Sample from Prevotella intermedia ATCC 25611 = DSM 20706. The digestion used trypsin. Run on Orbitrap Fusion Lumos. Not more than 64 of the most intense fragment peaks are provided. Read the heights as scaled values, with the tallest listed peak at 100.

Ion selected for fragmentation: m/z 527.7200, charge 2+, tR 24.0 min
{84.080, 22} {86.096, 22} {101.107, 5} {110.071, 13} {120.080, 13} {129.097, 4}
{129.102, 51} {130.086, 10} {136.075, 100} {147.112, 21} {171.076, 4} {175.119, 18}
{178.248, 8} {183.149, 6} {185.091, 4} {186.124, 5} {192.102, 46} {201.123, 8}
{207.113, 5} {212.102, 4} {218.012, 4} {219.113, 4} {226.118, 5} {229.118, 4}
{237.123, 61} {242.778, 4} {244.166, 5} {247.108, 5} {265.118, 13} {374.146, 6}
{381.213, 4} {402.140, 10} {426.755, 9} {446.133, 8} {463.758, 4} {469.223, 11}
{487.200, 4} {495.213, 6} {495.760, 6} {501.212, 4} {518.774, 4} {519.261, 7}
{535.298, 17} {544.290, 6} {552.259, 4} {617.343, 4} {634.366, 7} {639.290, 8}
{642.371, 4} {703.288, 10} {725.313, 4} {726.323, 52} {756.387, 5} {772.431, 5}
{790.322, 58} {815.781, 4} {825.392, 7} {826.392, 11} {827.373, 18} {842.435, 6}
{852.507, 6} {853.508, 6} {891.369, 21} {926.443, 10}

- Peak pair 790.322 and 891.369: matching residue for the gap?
  gap=101.047; residue=threonine (T); residue mass=101.048

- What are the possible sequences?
  YTSSM(ox)YMR
Certainty: 0.95
Competing matches: nothing close

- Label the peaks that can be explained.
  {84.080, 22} [unassigned] {86.096, 22} [unassigned] {101.107, 5} [unassigned] {110.071, 13} [unassigned] {120.080, 13} [unassigned] {129.097, 4} [unassigned]
{129.102, 51} [unassigned] {130.086, 10} [unassigned] {136.075, 100} [Y immonium] {147.112, 21} [unassigned] {171.076, 4} [unassigned] {175.119, 18} [y1]
{178.248, 8} [unassigned] {183.149, 6} [unassigned] {185.091, 4} [unassigned] {186.124, 5} [unassigned] {192.102, 46} [unassigned] {201.123, 8} [unassigned]
{207.113, 5} [unassigned] {212.102, 4} [unassigned] {218.012, 4} [unassigned] {219.113, 4} [unassigned] {226.118, 5} [unassigned] {229.118, 4} [unassigned]
{237.123, 61} [a2] {242.778, 4} [unassigned] {244.166, 5} [unassigned] {247.108, 5} [b2-18] {265.118, 13} [b2] {374.146, 6} [unassigned]
{381.213, 4} [unassigned] {402.140, 10} [unassigned] {426.755, 9} [unassigned] {446.133, 8} [unassigned] {463.758, 4} [unassigned] {469.223, 11} [y3]
{487.200, 4} [unassigned] {495.213, 6} [unassigned] {495.760, 6} [unassigned] {501.212, 4} [unassigned] {518.774, 4} [unassigned] {519.261, 7} [unassigned]
{535.298, 17} [unassigned] {544.290, 6} [unassigned] {552.259, 4} [y4-64] {617.343, 4} [unassigned] {634.366, 7} [unassigned] {639.290, 8} [y5-64]
{642.371, 4} [unassigned] {703.288, 10} [y5] {725.313, 4} [unassigned] {726.323, 52} [y6-64] {756.387, 5} [unassigned] {772.431, 5} [unassigned]
{790.322, 58} [y6] {815.781, 4} [unassigned] {825.392, 7} [unassigned] {826.392, 11} [unassigned] {827.373, 18} [y7-64] {842.435, 6} [unassigned]
{852.507, 6} [unassigned] {853.508, 6} [unassigned] {891.369, 21} [y7] {926.443, 10} [unassigned]

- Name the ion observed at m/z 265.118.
  At m/z 265.118: b2, corresponding to the first 2 residues (YT), charge 1+.

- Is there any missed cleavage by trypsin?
  No.

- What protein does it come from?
  TonB-dependent receptor (CLI71_08010, A0A2A6EEY0), residues 94 to 101; the same sequence is also encoded elsewhere (other genes: 13).

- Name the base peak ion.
  m/z: 136.075 | Ion: Y immonium | Description: the immonium ion of tyrosine